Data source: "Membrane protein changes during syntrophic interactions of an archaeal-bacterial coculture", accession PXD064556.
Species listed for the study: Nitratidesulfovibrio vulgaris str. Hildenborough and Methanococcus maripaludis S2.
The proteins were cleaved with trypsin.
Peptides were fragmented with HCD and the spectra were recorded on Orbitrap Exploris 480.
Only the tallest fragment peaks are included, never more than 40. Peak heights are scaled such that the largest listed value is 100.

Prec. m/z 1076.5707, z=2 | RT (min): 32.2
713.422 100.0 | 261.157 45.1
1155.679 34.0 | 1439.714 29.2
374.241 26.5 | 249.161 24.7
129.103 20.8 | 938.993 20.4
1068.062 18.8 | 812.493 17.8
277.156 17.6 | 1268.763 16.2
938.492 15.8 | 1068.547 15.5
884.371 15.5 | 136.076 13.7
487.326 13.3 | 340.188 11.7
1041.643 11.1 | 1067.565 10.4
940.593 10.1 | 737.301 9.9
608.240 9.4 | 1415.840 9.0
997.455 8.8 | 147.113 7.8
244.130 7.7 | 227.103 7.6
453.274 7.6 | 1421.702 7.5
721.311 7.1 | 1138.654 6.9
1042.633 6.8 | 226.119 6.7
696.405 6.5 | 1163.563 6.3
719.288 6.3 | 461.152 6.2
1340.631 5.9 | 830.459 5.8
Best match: YLTDDEFINTKVPEIINK (confident, 99%)
Mods: none | Calculated mass: 2151.1100 Da | Intensity explained: 91% | Protein match: A-type ATP synthase subunit A (atpA, Q6LYE7) | Position in protein: 559-576 | Observed mass: 2151.127 Da | Stretches of unproven order: Y1-L2, T3-D4, D5-E6, P13-E14
Identified fragments:
129.103  y1-H2O
136.076  Imm-Y
147.113  y1
227.103  int PE
244.130  y2-NH3
249.161  a2
261.157  y2
277.156  b2
340.188  int PEI
374.241  y3
453.274  int PEII
461.152  int TDDE
487.326  y4
713.422  y6
719.288  b6-H2O
737.301  b6
812.493  y7
830.459  y14(2+)
884.371  b7
938.492  y16(2+)
938.993  y16(2+) M+1
940.593  y8
997.455  b8
1041.643  y9
1067.565  precursor-H2O(2+)
1068.062  precursor-NH3(2+)
1138.654  y10-NH3
1155.679  y10
1268.763  y11
1340.631  b11
1415.840  y12
1421.702  b12-H2O
1439.714  b12